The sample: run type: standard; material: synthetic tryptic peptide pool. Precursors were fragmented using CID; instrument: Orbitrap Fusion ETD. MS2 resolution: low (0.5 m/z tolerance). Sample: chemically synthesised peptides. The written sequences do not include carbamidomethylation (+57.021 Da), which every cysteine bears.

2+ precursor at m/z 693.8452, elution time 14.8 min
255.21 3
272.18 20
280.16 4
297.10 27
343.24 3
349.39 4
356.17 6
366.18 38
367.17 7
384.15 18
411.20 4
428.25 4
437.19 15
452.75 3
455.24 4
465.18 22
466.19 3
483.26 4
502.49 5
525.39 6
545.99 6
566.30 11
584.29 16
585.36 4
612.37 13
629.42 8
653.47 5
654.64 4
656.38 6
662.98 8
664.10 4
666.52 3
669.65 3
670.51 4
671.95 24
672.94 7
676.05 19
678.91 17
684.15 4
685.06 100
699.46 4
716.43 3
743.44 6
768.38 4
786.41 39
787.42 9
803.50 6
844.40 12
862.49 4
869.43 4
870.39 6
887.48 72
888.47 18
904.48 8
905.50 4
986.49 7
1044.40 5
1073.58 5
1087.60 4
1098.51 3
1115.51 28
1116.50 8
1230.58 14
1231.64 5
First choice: [Gln->pyro-Glu]-QGQSVTSSSNRPR
Confidence in the match: almost certain
Molecular formula: C54H91N21O22
Calculated monoisotopic mass: 1385.6648 Da
Intensity explained: 71%
Bonds covered: 8 of 12
Observed mass: 1385.676 Da
Stretches of unproven order: Q1-Q3, S9-N10, P12-R13
Ions assigned: 272.18 y2; 428.25 y3; 629.42 y5; 716.43 y6; 803.50 y7; 904.48 y8; 452.75 y8++; 545.99 y10++; 297.10 b3; 384.15 b4; 483.26 b5; 584.29 b6; 1115.51 b11; 255.21 y2-NH3; 411.20 y3-NH3; 525.39 y4-NH3; 612.37 y5-NH3; 786.41 y7-NH3; 887.48 y8-NH3; 986.49 y9-NH3; 1073.58 y10-NH3; 280.16 b3-NH3; 366.18 b4-H2O; 465.18 b5-H2O; 566.30 b6-H2O; 1098.51 b11-NH3; 356.17 a4; 455.24 a5; 685.06 prec-H2O++; 585.36 b6 M+1; 787.42 y7-NH3 M+1; 888.47 y8-NH3 M+1; 905.50 y8 M+1; 1116.50 b11 M+1